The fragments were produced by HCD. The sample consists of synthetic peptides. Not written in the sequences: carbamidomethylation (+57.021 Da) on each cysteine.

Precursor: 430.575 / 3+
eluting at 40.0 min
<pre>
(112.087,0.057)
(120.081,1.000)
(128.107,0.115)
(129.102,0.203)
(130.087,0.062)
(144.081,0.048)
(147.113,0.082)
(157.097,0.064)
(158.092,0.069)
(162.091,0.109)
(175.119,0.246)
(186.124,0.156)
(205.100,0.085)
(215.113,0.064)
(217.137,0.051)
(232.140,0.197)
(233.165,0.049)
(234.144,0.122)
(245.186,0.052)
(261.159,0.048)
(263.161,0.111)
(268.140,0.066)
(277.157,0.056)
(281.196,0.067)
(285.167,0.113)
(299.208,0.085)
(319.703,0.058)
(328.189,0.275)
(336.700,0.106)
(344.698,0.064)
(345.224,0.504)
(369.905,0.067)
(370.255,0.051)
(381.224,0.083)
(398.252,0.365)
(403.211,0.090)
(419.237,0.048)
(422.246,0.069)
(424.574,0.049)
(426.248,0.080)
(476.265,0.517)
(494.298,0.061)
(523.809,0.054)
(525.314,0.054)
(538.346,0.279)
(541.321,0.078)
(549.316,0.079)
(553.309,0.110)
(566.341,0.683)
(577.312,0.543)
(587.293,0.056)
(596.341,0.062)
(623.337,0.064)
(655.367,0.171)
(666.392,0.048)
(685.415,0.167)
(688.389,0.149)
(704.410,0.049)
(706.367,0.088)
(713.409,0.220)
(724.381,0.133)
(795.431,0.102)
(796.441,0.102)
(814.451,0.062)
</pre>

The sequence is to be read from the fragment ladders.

The uncharged mass of the precursor at m/z 430.575 (3+) is 1288.703 Da.

The y series goes from the C-terminus, and its starting value is water plus a proton (19.018):
y1 175.119: +156.101 = R
y2 232.140: +57.021 = G
y3 345.224: +113.084 = L/I
y4 476.265: +131.041 = M
y5 577.312: +101.047 = T
y6 724.381: +147.069 = F
Delta mass, final y ion to intact peptide (MH+): 565.33 = a stretch that the mass alone does not identify

The b series is read from the N-terminus and starts from a proton (1.007):
b2 285.167: +284.160 = perhaps Q + R (order unknown)
b3 398.252: +113.085 = L/I
b5 566.341: +168.089 = perhaps A + P (order unknown)
b6 713.409: +147.068 = F
b7 814.451: +101.042 = T

That gives (284.160 Da)L(168.089 Da)FTMLGR; these steps do not settle the rest. L = Leu or Ile.

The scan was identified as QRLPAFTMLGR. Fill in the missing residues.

284.160 = QR (calculated 284.160)
168.089 = PA (calculated 168.090)
Calculated mass 1288.707 Da; observed 1288.703 Da.

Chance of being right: 0.99
Identified fragments: {"112.09": "immonium R-NH3", "120.08": "immonium F", "158.09": "y1-NH3+", "175.12": "y1+", "215.11": "y2-NH3+", "232.14": "y2+", "268.14": "b2-NH3+", "285.17": "b2+", "345.22": "y3+", "370.26": "a3+", "381.22": "b3-NH3+", "398.25": "b3+", "424.57": "p-H2O+++", "476.27": "y4+", "538.35": "a5+", "549.32": "b5-NH3+", "566.34": "b5+", "577.31": "y5+", "685.42": "a6+", "706.37": "y6-H2O+", "713.41": "b6+", "724.38": "y6+", "796.44": "b7-H2O+", "814.45": "b7+"}
Further peaks fit a co-eluting peptide: PAREVLEFLSK (3+), giving y1+ 147.11, y2+ 234.14, y4+ 494.30, b5+ 553.31, y5+ 623.34, b6+ 666.39, b7+ 795.43